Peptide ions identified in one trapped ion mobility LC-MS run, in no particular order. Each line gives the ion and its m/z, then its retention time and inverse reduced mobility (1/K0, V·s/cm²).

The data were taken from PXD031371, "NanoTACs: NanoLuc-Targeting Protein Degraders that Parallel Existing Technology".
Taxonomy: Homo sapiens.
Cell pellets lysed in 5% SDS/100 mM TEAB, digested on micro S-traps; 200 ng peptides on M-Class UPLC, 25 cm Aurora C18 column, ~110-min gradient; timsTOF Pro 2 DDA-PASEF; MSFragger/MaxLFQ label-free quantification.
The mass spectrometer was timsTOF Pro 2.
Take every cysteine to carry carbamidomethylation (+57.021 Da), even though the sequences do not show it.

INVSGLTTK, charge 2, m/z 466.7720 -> 1/K0 0.789, RT 49.0 min
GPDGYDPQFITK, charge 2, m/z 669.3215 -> 1/K0 0.928, RT 65.6 min
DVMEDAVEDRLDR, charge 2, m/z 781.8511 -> 1/K0 1.024, RT 70.9 min
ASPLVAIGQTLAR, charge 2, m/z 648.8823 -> 1/K0 0.992, RT 88.0 min
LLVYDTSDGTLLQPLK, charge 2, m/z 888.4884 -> 1/K0 1.098, RT 96.5 min
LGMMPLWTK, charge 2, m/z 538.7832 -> 1/K0 0.831, RT 89.1 min
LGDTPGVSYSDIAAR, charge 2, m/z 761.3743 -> 1/K0 0.996, RT 68.9 min
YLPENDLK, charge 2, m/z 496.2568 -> 1/K0 0.846, RT 47.3 min
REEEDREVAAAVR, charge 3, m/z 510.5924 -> 1/K0 0.792, RT 34.7 min
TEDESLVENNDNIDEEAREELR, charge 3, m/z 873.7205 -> 1/K0 0.944, RT 76.0 min
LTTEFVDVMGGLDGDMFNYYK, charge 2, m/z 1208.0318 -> 1/K0 1.269, RT 111.2 min
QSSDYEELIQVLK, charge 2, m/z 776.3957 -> 1/K0 1.022, RT 95.6 min
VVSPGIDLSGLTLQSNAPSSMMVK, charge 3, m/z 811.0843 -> 1/K0 0.953, RT 100.7 min
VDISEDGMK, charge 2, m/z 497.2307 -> 1/K0 0.797, RT 46.4 min
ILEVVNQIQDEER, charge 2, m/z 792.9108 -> 1/K0 1.017, RT 78.5 min
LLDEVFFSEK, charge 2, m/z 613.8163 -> 1/K0 0.908, RT 90.7 min
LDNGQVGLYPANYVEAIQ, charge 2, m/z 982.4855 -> 1/K0 1.138, RT 100.8 min
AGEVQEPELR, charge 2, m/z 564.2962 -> 1/K0 0.852, RT 46.1 min
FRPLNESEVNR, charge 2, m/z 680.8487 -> 1/K0 0.942, RT 44.0 min
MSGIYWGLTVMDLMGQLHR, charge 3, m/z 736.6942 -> 1/K0 0.946, RT 113.6 min
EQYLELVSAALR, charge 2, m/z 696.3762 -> 1/K0 0.946, RT 98.2 min
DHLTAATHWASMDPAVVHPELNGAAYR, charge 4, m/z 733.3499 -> 1/K0 0.980, RT 85.3 min
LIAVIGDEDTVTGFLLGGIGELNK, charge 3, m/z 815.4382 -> 1/K0 1.074, RT 115.6 min
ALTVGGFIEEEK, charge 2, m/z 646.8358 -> 1/K0 0.944, RT 79.1 min
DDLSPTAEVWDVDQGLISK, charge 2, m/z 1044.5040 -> 1/K0 1.174, RT 103.0 min
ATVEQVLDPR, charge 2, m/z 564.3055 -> 1/K0 0.867, RT 60.5 min
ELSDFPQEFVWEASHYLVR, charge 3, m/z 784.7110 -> 1/K0 1.003, RT 112.5 min
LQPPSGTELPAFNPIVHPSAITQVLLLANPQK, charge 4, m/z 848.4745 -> 1/K0 1.056, RT 111.1 min
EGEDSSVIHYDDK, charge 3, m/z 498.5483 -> 1/K0 0.746, RT 43.9 min